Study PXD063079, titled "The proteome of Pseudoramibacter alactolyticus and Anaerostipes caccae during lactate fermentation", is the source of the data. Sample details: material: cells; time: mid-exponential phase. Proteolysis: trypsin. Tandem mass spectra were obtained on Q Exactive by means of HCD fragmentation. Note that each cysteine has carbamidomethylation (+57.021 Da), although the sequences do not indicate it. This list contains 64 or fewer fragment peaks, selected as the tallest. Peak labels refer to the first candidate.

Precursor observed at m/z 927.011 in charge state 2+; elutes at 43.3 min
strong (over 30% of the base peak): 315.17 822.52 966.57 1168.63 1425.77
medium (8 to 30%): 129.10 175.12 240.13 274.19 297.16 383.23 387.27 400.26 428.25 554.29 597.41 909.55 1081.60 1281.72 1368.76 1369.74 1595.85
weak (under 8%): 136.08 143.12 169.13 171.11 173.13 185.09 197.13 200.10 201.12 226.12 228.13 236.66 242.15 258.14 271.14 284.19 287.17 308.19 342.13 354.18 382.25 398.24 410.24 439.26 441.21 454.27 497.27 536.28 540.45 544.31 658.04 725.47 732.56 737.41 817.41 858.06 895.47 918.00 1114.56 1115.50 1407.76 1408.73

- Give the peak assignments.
  - int(LG-CO), 143.12
- int(LG), 171.11
- int(SL-CO), 173.13
- y1, 175.12
- int(SP), 185.09
- int(SL), 201.12
- int(PQ), 226.12
- int(GIG), 228.13
- b3-H2O, 240.13
- b3, 258.14
- y2, 274.19
- int(LGI), 284.19
- a4, 287.17
- b4-H2O, 297.16
- b4, 315.17
- y3, 387.27
- a5, 400.26
- b5-H2O, 410.24
- b5, 428.25
- b7-H2O, 554.29
- y5, 597.41
- y6, 725.47
- y7, 822.52
- y8, 909.55
- precursor-H2O^2+, 918.00
- y9, 966.57
- y10, 1081.60
- y11, 1168.63
- y12, 1281.72
- y14-H2O, 1407.76
- y14-NH3, 1408.73
- y14, 1425.77

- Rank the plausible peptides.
  GSLGIGSISDGSPQPLIVR
Estimated confidence: near certain
Could also be: none in contention